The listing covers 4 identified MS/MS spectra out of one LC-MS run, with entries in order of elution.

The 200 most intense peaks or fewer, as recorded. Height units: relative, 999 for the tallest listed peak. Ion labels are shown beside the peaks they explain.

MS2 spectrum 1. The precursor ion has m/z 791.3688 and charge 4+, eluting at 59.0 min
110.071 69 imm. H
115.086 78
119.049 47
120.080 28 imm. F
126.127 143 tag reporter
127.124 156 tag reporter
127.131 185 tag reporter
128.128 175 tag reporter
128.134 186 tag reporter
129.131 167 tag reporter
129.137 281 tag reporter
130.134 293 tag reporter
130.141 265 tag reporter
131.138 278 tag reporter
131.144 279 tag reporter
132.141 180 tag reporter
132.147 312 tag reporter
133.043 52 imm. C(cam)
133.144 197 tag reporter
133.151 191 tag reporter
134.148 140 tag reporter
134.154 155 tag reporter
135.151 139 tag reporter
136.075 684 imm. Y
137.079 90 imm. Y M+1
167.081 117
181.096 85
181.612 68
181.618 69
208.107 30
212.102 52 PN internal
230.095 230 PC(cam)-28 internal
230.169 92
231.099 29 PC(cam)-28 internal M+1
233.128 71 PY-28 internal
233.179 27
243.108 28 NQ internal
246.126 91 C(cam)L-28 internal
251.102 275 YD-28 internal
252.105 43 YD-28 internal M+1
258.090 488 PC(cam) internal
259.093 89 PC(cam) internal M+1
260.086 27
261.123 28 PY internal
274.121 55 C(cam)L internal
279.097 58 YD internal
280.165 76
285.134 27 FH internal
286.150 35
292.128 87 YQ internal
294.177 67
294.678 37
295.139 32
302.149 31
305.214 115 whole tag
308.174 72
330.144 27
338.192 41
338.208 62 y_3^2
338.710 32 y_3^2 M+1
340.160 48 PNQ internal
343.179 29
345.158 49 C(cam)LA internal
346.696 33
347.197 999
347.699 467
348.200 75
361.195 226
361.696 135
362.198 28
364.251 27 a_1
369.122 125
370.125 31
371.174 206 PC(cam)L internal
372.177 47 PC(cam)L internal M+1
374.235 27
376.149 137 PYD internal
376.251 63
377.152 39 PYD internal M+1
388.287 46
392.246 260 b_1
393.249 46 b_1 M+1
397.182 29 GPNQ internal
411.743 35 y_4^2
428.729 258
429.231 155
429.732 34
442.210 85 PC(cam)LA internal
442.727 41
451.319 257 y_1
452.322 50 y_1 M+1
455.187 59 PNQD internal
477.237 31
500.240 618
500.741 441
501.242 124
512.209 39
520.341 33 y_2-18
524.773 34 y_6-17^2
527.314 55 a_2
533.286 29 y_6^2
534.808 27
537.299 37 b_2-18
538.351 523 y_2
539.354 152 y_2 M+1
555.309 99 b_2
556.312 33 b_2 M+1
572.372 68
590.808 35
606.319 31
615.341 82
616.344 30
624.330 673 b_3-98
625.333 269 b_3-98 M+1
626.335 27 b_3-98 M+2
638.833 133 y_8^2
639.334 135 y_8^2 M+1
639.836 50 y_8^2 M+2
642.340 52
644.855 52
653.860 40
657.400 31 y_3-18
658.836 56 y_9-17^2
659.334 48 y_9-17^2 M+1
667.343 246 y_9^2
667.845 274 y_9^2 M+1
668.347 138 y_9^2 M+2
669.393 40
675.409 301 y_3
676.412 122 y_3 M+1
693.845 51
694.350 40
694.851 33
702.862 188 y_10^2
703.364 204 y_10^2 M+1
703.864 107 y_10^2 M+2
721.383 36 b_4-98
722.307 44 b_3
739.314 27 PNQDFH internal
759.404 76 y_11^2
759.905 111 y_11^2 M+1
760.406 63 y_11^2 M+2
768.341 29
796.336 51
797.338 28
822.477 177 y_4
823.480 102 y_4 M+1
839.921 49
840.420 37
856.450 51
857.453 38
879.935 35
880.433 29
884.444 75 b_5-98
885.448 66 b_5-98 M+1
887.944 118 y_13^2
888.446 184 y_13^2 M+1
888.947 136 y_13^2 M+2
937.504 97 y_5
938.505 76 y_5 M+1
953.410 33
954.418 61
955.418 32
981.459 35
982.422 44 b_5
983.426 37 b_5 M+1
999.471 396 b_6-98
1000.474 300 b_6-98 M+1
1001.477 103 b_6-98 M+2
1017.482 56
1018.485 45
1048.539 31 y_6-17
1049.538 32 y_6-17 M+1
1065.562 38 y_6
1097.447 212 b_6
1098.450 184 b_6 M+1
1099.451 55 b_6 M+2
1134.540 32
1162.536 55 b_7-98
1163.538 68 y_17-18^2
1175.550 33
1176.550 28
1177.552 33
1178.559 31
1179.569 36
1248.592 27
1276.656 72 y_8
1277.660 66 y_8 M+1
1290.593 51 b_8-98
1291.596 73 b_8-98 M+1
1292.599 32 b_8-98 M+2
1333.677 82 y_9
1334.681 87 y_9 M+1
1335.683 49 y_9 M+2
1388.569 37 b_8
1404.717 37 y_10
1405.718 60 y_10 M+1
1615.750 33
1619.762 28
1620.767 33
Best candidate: (tmtpro)-SYS(ph)PYDYQPC(cam)LAGPNQDFHSK(tmtpro)
Conf.: almost certain

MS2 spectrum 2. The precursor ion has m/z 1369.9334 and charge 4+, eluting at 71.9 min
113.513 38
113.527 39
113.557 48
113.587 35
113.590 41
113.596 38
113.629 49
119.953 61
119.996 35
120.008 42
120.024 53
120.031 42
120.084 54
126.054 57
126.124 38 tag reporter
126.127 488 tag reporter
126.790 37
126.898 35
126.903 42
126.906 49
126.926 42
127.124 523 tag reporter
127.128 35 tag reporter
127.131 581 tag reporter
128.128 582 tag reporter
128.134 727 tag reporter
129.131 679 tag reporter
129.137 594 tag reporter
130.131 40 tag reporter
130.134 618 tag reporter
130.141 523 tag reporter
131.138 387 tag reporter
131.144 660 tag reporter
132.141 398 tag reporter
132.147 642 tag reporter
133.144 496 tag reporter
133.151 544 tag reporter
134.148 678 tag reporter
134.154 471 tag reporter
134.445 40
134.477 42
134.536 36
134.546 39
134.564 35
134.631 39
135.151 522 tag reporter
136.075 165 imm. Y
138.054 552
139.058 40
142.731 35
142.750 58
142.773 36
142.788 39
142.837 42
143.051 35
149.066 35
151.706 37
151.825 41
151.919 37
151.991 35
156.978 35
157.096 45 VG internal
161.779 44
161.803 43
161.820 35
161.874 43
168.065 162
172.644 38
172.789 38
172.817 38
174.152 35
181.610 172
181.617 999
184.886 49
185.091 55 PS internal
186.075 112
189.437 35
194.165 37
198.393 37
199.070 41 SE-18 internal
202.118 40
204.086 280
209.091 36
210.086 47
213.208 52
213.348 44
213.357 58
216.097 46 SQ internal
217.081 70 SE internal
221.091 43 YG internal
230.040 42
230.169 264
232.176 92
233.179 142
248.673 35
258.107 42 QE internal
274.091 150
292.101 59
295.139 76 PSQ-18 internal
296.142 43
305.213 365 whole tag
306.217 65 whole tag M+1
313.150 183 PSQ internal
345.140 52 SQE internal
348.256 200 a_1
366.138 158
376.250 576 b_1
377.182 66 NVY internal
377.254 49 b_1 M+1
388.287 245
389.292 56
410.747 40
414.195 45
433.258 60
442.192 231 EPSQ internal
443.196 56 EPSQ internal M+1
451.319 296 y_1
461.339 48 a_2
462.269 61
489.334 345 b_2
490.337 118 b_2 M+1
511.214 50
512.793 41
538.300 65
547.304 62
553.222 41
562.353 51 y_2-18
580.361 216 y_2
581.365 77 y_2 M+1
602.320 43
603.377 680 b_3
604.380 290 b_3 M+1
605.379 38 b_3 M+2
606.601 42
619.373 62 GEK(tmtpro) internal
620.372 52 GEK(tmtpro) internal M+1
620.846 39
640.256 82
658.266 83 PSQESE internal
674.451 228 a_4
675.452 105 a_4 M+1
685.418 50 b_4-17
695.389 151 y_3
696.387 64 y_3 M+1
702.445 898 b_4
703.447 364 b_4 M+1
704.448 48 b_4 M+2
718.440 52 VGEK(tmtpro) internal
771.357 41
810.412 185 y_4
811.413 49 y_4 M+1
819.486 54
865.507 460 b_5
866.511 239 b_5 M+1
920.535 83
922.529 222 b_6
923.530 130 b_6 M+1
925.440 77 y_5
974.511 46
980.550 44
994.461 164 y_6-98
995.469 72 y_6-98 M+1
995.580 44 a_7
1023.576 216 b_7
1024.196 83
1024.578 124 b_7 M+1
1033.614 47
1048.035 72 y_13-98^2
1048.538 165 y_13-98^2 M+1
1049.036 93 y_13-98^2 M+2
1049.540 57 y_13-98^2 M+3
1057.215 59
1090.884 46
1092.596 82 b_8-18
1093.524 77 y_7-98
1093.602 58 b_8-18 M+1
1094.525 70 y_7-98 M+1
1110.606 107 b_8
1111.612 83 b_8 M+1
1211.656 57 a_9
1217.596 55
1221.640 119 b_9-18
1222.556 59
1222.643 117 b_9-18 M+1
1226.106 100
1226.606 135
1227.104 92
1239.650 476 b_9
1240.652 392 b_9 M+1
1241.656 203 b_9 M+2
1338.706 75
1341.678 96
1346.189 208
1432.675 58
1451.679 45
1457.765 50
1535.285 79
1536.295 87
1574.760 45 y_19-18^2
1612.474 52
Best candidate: (tmtpro)-AINVYGTSEPSQESELTTVGEK(tmtpro)PEEPK(tmtpro)DEVEVS(ph)DDDEK(tmtpro)
Conf.: highly likely

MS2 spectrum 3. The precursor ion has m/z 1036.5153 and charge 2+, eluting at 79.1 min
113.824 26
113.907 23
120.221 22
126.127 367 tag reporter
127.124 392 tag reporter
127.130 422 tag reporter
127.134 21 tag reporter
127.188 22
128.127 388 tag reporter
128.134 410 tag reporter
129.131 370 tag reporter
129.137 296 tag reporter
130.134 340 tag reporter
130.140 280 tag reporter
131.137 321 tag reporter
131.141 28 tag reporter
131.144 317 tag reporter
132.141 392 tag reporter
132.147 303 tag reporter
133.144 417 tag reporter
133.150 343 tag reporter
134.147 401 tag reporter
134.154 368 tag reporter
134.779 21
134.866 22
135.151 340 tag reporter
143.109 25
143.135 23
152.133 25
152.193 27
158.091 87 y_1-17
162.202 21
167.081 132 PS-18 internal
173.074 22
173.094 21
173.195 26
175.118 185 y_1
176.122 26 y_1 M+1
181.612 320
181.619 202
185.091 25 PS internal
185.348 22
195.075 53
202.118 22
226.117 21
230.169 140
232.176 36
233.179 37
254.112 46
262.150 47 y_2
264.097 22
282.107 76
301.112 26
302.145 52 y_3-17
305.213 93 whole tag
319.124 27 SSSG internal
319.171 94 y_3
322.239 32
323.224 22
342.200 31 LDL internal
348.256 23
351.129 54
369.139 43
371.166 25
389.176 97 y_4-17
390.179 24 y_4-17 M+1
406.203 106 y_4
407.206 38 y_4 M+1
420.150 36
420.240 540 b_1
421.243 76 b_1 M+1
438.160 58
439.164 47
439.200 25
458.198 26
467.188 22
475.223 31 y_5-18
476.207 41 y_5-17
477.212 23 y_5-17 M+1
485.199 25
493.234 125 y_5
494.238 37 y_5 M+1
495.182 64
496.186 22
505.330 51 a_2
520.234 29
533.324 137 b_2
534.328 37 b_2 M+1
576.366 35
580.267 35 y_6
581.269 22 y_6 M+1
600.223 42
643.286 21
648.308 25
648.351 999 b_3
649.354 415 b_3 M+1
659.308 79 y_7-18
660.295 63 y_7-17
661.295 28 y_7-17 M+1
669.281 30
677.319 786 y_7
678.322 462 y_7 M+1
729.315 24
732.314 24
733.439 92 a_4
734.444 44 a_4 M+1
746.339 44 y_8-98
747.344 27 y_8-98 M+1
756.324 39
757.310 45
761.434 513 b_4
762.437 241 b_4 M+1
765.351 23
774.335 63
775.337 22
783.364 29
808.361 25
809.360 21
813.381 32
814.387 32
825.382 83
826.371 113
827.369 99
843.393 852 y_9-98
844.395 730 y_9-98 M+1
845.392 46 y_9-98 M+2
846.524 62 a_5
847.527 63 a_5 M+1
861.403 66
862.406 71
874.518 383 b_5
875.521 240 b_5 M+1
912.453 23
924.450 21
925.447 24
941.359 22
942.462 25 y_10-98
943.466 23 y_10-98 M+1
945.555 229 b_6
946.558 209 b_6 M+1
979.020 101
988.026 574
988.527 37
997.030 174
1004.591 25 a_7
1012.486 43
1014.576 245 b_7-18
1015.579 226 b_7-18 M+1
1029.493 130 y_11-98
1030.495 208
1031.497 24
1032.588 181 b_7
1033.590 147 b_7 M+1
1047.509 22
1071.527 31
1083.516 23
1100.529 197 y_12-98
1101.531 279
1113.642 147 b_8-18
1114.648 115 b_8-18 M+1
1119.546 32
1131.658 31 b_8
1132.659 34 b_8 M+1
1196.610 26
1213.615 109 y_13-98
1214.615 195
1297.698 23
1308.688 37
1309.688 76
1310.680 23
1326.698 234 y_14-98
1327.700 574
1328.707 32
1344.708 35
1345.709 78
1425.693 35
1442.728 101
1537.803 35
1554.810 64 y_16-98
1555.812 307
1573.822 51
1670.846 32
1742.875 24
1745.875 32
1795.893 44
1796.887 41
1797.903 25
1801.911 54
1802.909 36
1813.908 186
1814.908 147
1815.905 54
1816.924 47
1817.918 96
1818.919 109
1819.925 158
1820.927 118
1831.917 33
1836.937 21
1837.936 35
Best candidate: (tmtpro)-DLDLLASVPS(ph)PSSSGSR
Conf.: almost certain

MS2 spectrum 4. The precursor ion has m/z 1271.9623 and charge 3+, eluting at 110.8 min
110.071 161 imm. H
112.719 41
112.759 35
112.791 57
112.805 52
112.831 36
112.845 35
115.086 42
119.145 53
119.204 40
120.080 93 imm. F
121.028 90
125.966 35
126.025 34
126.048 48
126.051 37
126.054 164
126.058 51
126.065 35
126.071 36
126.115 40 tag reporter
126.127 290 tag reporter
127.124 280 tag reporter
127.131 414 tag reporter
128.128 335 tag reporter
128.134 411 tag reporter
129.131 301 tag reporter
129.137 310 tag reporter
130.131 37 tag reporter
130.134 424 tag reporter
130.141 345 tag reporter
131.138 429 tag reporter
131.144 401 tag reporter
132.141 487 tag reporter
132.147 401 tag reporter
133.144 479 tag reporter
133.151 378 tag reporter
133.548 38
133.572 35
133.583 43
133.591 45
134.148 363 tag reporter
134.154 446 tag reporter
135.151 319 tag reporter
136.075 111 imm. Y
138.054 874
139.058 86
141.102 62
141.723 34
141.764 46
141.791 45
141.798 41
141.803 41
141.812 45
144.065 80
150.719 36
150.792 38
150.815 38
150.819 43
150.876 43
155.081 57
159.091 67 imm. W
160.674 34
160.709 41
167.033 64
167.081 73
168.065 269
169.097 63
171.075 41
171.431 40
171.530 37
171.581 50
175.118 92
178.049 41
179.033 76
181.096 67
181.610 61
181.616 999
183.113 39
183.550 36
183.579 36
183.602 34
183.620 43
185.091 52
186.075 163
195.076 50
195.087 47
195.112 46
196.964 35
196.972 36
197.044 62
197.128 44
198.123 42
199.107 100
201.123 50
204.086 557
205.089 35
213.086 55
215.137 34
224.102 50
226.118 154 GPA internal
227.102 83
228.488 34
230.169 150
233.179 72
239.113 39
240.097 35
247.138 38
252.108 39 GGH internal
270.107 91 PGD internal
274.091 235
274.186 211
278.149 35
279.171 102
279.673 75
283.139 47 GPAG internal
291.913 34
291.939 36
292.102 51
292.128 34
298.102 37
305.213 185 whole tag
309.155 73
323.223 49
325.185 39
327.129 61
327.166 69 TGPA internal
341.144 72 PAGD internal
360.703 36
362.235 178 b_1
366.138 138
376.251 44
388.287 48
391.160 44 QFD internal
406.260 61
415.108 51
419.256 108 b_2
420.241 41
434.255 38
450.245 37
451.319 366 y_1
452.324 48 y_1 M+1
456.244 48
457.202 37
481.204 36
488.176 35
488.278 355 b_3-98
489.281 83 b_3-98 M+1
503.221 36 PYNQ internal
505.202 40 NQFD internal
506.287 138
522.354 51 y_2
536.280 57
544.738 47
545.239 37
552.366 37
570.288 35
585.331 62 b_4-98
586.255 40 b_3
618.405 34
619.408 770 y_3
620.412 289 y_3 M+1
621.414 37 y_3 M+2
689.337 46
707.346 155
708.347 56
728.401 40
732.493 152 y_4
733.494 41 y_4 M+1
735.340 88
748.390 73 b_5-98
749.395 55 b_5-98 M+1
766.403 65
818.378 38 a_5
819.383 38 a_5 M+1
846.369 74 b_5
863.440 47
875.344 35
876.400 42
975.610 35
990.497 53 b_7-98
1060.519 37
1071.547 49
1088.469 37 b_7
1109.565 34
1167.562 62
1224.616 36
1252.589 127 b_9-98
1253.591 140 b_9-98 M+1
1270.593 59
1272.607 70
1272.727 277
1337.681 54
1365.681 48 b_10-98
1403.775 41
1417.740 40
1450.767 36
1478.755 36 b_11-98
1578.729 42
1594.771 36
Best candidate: (tmtpro)-GGS(ph)PYNQFDIIPGDTLGGHTGPAGDSWLPAK(tmtpro)
Conf.: highly likely

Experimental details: Species: Homo sapiens. Experimental condition: strain: RPE1; material: cells; tmt mix: wild type and Cdh1 mutant, barasertib and untreated. Proteins were subjected to digestion with trypsin. The instrument was Orbitrap Eclipse, and the fragmentation method was HCD.